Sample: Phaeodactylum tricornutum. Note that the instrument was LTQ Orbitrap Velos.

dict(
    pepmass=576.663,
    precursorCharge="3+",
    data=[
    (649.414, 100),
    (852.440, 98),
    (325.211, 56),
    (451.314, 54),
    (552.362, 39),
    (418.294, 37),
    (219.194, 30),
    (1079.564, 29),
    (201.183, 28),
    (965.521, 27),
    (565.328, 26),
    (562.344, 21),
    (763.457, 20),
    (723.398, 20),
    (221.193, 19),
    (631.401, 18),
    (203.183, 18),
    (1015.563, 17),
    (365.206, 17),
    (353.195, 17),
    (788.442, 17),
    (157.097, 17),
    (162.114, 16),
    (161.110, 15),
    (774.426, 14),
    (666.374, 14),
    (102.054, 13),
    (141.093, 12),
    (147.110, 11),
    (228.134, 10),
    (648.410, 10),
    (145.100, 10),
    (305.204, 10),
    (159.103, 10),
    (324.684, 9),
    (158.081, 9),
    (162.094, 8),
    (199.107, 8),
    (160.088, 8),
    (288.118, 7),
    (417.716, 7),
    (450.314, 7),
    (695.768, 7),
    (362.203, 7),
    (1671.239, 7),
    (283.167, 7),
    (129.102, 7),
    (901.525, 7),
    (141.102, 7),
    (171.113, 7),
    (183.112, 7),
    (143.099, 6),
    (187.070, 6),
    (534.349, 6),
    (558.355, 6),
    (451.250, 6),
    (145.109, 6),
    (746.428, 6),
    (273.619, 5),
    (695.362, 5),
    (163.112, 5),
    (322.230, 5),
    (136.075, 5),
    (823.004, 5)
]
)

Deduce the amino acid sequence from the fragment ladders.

Precursor neutral mass is 1726.967 Da (m/z 576.663, charge state 3+).

Starting from water plus a proton (19.018), the y series reads from the C-terminus:
y1 451.314: +432.296 = K(+304.21)
y2 552.362: +101.048 = T
y3 649.414: +97.052 = P
y4 763.457: +114.043 = N
Final y -> MH+: 964.52 = unidentified residues

b series (read from the N-terminus; start 1.007, a proton):
b1 418.294: +417.287 = L/I with the terminal +304.21
b2 565.328: +147.034 = M(+15.99)
b3 666.374: +101.046 = T
b4 723.398: +57.024 = G
b5 852.440: +129.042 = E
b6 965.521: +113.081 = L/I
b7 1079.564: +114.043 = N
(MH+ - H2O) less the final b ion: 630.40 = unidentified residues

It matches [iTRAQ8plex]-LM[Oxidation]TGELNPTK[iTRAQ8plex], which is 1726.975 Da by calculation. Note that the steps do not separate L from I.

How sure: confident
Identified fragments: 649.414 (y3) | 852.440 (b5) | 325.211 (y3^2) | 451.314 (y1) | 552.362 (y2) | 418.294 (b1) | 1079.564 (b7) | 965.521 (b6) | 565.328 (b2) | 763.457 (y4) | 723.398 (b4) | 631.401 (y3-18) | 1015.563 (b7-64) | 788.442 (b5-64) | 666.374 (b3) | 102.054 (imm(E)) | 228.134 (internal LN) | 199.107 (internal PT) | 288.118 (internal TGE) | 901.525 (b6-64) | 171.113 (internal PT-28) | 187.070 (internal GE) | 534.349 (y2-18) | 746.428 (y4-17)